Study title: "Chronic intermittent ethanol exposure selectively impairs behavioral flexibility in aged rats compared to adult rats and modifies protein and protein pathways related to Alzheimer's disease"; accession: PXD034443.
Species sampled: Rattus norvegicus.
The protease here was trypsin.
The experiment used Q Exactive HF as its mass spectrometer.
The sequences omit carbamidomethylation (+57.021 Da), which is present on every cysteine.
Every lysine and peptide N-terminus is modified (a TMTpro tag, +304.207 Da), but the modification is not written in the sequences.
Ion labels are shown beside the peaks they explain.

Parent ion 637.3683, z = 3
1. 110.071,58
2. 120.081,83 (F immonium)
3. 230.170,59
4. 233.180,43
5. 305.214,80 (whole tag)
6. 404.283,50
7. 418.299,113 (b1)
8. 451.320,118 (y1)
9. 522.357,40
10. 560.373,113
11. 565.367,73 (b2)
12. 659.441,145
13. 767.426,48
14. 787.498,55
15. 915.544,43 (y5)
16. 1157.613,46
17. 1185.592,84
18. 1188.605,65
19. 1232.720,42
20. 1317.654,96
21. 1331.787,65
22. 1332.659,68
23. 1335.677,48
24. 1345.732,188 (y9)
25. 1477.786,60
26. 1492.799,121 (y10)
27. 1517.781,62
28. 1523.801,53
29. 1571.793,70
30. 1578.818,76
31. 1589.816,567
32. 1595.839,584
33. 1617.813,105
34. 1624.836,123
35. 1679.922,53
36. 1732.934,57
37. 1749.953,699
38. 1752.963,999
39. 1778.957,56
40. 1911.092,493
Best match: LFPGFEIETVK plus a sodium ion in place of a proton (+21.982 Da), site not determined
Reliability: 30%
Neutral mass: 1909.083 Da